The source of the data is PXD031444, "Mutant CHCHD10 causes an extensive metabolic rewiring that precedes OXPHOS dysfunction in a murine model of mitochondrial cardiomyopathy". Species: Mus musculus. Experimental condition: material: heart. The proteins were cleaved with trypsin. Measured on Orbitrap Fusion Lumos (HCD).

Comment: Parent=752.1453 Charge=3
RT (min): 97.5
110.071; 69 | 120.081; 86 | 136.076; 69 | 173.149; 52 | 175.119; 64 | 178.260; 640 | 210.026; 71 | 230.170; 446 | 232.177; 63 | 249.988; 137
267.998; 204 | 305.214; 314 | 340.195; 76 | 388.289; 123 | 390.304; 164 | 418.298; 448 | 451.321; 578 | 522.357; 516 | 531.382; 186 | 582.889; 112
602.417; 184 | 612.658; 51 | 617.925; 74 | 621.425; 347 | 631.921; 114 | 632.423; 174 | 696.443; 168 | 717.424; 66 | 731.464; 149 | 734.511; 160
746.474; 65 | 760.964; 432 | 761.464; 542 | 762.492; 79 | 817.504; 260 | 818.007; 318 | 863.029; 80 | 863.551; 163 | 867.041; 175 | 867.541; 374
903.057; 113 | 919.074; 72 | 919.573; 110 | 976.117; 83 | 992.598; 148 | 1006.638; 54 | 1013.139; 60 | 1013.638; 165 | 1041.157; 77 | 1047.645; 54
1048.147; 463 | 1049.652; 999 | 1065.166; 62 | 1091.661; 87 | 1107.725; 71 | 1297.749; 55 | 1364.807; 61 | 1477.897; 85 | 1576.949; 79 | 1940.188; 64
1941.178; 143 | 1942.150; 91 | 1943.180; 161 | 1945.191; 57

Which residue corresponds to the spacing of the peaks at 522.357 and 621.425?
The residue mass of valine (V) is 99.068, which matches the gap of 99.068.

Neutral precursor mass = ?
Evaluating 3 × (m/z − 1.00728) gives 2253.414 Da.

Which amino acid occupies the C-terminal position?
K, that is, lysine.

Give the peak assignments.
mz,ion
451.321,y1 +K(tmtpro)
522.357,y2 +A
621.425,y3 +V
734.511,y4 +I
863.551,y5 +E
992.598,y6 +E
1091.661,y7 +V
762.492,y8 2+ +K(tmtpro)
919.074,y11 2+ +LAE
418.298,b1 +(tmtpro)-L
531.382,b2 +L
602.417,b3 +A
731.464,b4 +E
631.921,b6 2+ +K(tmtpro)V
696.443,b7 2+ +E
760.964,b8 2+ +E
817.504,b9 2+ +I
867.041,b10 2+ +V
818.007,y9-H2O 2+
390.304,a1
746.474,parent-NH3 3+
305.214,intact tag
632.423,b6 2+ M+1
761.464,b8 2+ M+1
919.573,y11 2+ M+1

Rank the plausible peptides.
(tmtpro)-LLAEK(tmtpro)VEEIVAK(tmtpro)
Confidence in the match: 0.99